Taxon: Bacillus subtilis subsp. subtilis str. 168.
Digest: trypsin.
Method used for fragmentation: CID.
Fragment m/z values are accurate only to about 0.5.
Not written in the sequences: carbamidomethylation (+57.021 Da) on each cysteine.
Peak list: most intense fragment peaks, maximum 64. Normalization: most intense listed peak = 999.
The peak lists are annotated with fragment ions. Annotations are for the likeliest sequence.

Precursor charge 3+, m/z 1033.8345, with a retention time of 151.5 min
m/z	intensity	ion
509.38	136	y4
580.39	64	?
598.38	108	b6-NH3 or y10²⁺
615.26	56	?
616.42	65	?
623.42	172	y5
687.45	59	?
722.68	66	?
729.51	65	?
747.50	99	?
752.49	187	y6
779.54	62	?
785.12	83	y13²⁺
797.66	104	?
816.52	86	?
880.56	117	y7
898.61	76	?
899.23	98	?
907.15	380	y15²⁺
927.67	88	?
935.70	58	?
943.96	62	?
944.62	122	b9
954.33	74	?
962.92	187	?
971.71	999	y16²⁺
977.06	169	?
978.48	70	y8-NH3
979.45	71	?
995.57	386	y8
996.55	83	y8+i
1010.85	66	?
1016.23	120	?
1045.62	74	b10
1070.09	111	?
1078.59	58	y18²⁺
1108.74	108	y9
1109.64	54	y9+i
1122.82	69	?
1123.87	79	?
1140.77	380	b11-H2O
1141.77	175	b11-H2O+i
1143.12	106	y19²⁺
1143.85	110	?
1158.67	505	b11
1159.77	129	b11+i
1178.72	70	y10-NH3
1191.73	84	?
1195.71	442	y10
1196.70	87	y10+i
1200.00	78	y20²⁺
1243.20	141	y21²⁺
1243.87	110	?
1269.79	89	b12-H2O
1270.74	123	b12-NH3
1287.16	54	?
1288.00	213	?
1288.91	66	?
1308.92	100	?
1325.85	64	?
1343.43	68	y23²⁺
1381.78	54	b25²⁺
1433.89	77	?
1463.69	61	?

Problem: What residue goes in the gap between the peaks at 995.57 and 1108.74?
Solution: They sit 113.17 apart, and that matches leucine or isoleucine (L/I) (residue mass 113.08).

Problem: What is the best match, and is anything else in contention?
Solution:
1. GNQDSISLETIEPFLFLSIDQENGNYR	99%

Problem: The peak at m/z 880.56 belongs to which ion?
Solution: The ion y7 gives the peak at m/z 880.56; it corresponds to the last 7 residues (QENGNYR), charge 1+.

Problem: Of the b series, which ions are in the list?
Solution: b9, b10, b11 and b25.